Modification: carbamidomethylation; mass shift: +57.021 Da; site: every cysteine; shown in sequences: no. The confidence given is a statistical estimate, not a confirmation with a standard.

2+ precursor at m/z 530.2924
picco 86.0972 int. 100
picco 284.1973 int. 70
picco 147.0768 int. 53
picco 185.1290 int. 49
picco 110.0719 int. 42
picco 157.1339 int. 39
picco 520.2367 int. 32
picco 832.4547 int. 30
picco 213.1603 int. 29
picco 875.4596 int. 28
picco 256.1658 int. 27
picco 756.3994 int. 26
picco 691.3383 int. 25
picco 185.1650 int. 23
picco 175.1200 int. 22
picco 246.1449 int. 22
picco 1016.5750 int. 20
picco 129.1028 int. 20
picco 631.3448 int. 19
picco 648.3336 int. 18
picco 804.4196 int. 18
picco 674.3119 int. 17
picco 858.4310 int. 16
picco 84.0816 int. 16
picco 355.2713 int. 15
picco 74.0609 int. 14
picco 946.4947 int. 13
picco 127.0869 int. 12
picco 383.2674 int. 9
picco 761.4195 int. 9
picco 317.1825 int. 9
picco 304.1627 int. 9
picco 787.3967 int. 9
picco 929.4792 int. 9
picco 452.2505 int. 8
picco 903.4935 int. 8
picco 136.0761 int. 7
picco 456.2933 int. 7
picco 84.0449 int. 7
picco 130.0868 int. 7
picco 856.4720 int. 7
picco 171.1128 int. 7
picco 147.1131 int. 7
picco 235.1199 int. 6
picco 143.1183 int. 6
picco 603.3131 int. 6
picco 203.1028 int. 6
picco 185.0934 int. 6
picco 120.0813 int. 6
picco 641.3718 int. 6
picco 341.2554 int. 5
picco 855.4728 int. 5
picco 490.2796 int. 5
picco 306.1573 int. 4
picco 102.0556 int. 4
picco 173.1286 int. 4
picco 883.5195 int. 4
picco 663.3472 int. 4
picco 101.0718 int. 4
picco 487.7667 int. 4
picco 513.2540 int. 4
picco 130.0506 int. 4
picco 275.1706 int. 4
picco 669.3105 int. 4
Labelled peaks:
147.1131	y1
691.3383	y6
804.4196	y7
875.4596	y8
185.1290	b2
256.1658	b3
129.1028	y1-H2O
130.0868	y1-NH3
674.3119	y6-NH3
787.3967	y7-NH3
858.4310	y8-NH3
157.1339	a2
74.0609	immonium T
84.0816	immonium K-NH3
86.0972	immonium L/I
Matches: {"ALALTDDRGK": "highly likely"}
Modified residues: none
Formula: C44H78N14O16
Calculated mass: 1058.5720 Da
Mass error: -1.7 ppm
Intensity explained: 38%
Bonds covered: 4 of 9
Taxon: Enterobacter cloacae
Observed mass: 1058.570 Da

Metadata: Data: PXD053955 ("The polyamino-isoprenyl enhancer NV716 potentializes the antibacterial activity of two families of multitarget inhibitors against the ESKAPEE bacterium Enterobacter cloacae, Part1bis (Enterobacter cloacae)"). Sample source (organism): Enterobacter cloacae. Conditions of this sample: strain: ATCC 23355; material: cell lysate; extract: streptavidin enrichment of click-labelled proteins. The digest was prepared with trypsin. Run on Q Exactive Plus. The software merged each recognised isotope cluster into one peak at charge 1.